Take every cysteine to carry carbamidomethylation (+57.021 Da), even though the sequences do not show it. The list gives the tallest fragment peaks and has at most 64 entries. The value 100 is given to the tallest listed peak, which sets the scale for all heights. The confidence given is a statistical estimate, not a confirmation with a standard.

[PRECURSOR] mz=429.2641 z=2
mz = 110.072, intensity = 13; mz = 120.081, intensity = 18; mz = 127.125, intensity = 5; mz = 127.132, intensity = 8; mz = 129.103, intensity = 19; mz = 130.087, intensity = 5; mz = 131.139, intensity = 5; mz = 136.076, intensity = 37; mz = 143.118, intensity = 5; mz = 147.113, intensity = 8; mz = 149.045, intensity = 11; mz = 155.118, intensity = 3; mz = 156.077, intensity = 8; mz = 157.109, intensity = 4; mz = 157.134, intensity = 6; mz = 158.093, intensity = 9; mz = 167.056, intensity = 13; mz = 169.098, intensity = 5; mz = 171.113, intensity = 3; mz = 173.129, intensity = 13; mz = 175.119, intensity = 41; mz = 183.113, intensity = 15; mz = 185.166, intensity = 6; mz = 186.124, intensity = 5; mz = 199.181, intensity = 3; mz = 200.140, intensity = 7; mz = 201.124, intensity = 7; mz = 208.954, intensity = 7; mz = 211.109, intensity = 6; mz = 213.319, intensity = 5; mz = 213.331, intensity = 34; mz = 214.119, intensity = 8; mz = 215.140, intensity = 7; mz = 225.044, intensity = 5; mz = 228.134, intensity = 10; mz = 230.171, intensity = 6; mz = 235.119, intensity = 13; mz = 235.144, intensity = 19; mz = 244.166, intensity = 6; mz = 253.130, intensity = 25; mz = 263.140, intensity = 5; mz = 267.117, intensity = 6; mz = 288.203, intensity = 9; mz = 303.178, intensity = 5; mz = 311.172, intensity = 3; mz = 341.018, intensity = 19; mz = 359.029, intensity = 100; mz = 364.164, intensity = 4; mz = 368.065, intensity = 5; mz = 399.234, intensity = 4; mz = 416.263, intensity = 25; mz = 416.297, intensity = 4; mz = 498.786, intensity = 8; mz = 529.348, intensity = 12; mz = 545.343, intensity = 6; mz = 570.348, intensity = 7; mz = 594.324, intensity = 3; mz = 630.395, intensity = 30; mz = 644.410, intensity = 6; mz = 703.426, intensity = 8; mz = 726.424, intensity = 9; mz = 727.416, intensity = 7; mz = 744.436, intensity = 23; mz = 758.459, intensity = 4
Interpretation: LNTLLQR (90%)
Matched intensity: 26%
Bond coverage: 6 of 6
Measured neutral mass: 856.514 Da
Residues whose order the peaks leave open: none
Ion assignments: {"157.109": "y1-H2O", "158.093": "y1-NH3", "175.119": "y1", "200.140": "a2", "211.109": "b2-NH3", "228.134": "b2", "303.178": "y2", "311.172": "b3-H2O", "399.234": "y3-NH3", "416.263": "y3", "529.348": "y4", "630.395": "y5", "726.424": "y6-H2O", "727.416": "y6-NH3", "744.436": "y6"}

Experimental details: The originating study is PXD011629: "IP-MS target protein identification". Proteolytic enzyme: trypsin. The spectra were recorded with HCD fragmentation.